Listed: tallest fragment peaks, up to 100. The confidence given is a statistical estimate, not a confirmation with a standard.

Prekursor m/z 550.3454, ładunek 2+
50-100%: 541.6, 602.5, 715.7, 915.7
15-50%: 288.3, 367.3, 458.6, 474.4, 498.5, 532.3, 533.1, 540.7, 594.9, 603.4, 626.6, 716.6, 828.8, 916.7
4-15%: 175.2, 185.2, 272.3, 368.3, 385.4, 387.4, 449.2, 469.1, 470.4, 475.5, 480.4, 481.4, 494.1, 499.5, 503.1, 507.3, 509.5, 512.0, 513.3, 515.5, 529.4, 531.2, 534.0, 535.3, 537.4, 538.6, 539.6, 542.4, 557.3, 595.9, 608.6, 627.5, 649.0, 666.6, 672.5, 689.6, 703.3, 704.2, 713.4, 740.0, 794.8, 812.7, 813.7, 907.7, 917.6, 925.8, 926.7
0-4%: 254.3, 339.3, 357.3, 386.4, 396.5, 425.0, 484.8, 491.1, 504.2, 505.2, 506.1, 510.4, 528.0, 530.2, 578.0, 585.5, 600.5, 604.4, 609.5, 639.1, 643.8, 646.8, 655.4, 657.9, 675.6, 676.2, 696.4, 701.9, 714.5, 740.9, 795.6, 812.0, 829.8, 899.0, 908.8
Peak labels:
175.2: y1
185.2: b2
254.3: b3-H2O
272.3: b3
288.3: y2
367.3: b4-H2O
368.3: b4-H2O M+1
385.4: b4
386.4: b4 M+1
387.4: y3
458.6: y8++
474.4: y4
475.5: y4 M+1
480.4: b5-H2O
481.4: b5-H2O M+1
498.5: b5
499.5: b5 M+1
541.6: precursor-H2O++
585.5: y5-NH3
602.5: y5
603.4: y5 M+1
608.6: b6-H2O
626.6: b6
627.5: b6 M+1
713.4: b7
714.5: b7 M+1
715.7: y6
716.6: y6 M+1
812.7: b8
813.7: b8 M+1
828.8: y7
829.8: y7 M+1
907.7: b9-H2O
908.8: b9-H2O M+1
915.7: y8
916.7: y8 M+1
925.8: b9
926.7: b9 M+1
First choice: AISLLQSVLR
ID confidence: 99%
Calculated mass: 1098.6761 Da; Matched intensity: 68%; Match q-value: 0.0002; Residues whose order the peaks leave open: A1-I2

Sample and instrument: Sample origin: Selaginella moellendorffii. The sample: run type: fraction series; material: green tissue; extract: native protein extract, size exclusion chromatography; fraction: SEC fraction 12. Cleaved with trypsin. Spectra were acquired on Orbitrap Fusion Lumos. The fragment scans are low resolution (about ±0.5 m/z).